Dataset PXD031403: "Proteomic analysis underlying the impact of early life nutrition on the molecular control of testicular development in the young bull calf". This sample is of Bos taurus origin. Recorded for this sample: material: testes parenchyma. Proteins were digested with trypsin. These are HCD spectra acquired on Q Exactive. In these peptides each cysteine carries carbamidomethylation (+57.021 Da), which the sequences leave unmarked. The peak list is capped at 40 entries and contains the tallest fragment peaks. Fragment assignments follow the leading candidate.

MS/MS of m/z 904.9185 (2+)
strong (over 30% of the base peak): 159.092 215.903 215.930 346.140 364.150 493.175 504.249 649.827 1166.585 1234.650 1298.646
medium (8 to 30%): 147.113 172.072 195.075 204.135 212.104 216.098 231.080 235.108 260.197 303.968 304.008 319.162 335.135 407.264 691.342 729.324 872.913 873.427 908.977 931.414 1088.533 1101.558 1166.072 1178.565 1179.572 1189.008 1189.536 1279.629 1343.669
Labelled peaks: 147.113 (y_1 +K), 260.197 (y_2 +I), 407.264 (y_3 +F), 1298.646 (y_10), 649.827 (y_10²⁺), 364.150 (b_3 +DFT), 1234.650 (y_10-CH4SO), 346.140 (b_3-H2O), 493.175 (b_4-H2O), 235.108 (a_2), 872.913 (prec-CH4SO²⁺), 729.324 (int. PM[Oxidation]QDQL)
Assignment: DFTM[Oxidation]PM[Oxidation]QDQLYFIK [0.90]
Precursor error: +3.5 ppm
Bonds covered: 5 of 13
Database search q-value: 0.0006
Protein match: Ovarian and testicular apolipoprotein N (ApoN, Q68RU0)
Species: Bos taurus
Measured neutral mass: 1807.822 Da
Residues the ladder does not order: D1-T3, P5-Y11